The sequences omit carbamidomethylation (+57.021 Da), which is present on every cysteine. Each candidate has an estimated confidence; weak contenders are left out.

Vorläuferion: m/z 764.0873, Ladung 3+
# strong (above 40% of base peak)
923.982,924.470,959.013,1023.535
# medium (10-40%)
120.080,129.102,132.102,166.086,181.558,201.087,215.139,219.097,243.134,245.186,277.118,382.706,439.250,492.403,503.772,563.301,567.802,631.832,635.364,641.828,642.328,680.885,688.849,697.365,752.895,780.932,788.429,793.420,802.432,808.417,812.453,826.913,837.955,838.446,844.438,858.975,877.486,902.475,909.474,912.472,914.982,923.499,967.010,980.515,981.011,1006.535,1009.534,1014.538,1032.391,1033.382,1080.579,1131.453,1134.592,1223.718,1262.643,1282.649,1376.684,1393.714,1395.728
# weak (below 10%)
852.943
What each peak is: b17^2 at 1023.535 | b16^2 at 959.013 | b8 at 1006.535 | y2 at 245.186 | b13^2 at 802.432 | b5 at 635.364 | b14^2 at 858.975 | b12^2 at 752.895 | b7 at 877.486 | b15^2 at 923.499 | b11 at 1376.684 | b10 at 1262.643 | b11^2 at 688.849 | b9 at 1134.592 | b13-H2O^2 at 793.420 | y1 at 132.102 | b15-NH3^2 at 914.982 | b6^2 at 382.706 | b2 at 243.134 | b9^2 at 567.802 | int. EA at 201.087 | y18-NH3^2 at 1080.579 | b10^2 at 631.832 | b7^2 at 439.250 | b8^2 at 503.772 | a2 at 215.139 | b17-H2O^2 at 1014.538 | y12-H2O at 1395.728
Top candidate: IERVHELEQQNKVLEAELL - 99%
PTMs: none; Elemental formula: C100H168N28O33; Calculated monoisotopic mass: 2289.2329 Da; Error: +3.1 ppm; Share of listed intensity explained: 47%; Bonds covered: 15 of 18; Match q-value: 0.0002; From protein: Neurofilament light polypeptide (NEFL, P07196); Protein positions: 105-123; Neutral mass: 2289.240 Da; Order not shown by the fragments: I1-E2, R3-H5

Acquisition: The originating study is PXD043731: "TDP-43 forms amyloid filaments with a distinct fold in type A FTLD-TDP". The sample was sourced from Homo sapiens. The protein sample was treated with chymotrypsin for digestion. The instrument in this experiment was Orbitrap Eclipse; ions were fragmented by HCD.